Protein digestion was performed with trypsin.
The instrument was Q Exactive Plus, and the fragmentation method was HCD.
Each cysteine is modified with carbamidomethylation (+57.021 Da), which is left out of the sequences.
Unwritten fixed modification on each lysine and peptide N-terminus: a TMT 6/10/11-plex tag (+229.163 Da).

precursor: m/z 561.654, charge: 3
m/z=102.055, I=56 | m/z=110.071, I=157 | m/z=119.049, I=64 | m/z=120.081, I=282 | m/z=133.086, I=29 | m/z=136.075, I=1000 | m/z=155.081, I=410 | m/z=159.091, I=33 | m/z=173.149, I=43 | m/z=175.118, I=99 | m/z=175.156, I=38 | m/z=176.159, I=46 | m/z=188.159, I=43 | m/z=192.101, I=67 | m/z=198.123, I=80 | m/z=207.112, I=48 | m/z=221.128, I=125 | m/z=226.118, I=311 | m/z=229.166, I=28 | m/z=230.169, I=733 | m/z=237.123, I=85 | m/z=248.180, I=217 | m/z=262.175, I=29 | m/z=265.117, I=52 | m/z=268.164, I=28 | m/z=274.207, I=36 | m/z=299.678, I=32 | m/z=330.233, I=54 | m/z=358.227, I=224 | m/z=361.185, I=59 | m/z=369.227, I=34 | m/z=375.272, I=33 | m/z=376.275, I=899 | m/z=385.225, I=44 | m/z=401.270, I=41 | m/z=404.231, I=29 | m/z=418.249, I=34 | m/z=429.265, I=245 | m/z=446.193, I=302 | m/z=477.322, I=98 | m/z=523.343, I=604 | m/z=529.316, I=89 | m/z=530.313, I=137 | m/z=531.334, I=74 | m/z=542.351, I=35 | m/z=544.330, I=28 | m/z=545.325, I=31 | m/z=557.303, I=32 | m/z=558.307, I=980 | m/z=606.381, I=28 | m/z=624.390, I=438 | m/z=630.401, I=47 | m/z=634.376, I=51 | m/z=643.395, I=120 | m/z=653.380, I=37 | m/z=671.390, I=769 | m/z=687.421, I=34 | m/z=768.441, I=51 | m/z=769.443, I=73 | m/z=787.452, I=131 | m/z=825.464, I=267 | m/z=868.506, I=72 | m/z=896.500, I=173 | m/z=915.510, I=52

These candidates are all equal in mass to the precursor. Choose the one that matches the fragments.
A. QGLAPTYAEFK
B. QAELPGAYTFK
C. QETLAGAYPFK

It is B, QAELPGAYTFK. How many b and y ions match? 4 for A, 13 for B and 4 for C.

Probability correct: 0.99
Peaks accounted for:
136.08 imm(Y)
558.31 b3
376.28 y1
671.39 b4
230.17 tag ion
523.34 y2
624.39 y3
155.08 internal PG
226.12 internal PGA
120.08 imm(F)
825.46 b6
429.27 b2
358.23 b1
896.50 b7
530.31 a3
787.45 y4
643.40 a4
237.12 internal YT-CO
769.44 y4-H2O
868.51 a7
102.06 imm(E)
330.23 a1
265.12 internal YT
915.51 y6
768.44 b5
385.23 y4-H2O(2+)
401.27 a2
653.38 b4-H2O
262.18 y2(2+)
606.38 y3-H2O
268.16 internal LPG